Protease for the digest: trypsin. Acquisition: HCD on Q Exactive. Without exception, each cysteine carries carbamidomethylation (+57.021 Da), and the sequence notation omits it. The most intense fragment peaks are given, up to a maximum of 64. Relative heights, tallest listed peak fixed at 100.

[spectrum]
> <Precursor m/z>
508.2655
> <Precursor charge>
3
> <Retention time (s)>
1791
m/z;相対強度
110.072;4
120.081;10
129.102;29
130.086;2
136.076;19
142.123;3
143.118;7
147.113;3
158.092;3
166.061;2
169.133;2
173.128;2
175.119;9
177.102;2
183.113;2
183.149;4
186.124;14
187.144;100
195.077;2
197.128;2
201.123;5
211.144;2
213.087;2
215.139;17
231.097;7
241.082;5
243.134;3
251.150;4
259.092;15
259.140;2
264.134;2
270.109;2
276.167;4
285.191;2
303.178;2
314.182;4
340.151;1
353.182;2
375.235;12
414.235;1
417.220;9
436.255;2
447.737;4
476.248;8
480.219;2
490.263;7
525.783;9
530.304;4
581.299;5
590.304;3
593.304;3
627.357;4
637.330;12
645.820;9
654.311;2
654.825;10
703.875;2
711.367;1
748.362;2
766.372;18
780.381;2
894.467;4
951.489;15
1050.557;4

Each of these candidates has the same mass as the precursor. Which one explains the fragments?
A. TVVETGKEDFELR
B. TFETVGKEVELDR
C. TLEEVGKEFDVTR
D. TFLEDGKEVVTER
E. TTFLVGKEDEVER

C

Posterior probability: 0.99
What each peak is: 120.081 (imm F), 158.092 (y1-17), 173.128 (int VT-28), 175.119 (y1), 183.113 (int VT-18), 186.124 (int GK), 187.144 (a2), 197.128 (b2-18), 201.123 (int VT), 215.139 (b2), 231.097 (int EE-28), 241.082 (int EE-18), 243.134 (int LE), 259.092 (int EE), 259.140 (y2-17), 276.167 (y2), 285.191 (int VGK), 375.235 (y3), 414.235 (int EVGK), 447.737 (y7^2+), 476.248 (y8^2+), 490.263 (y4), 525.783 (y9^2+), 581.299 (y10-18^2+), 590.304 (y10^2+), 637.330 (y5), 645.820 (y11-18^2+), 654.825 (y11^2+), 711.367 (y12^2+), 748.362 (y6-18), 766.372 (y6), 894.467 (y7), 951.489 (y8), 1050.557 (y9)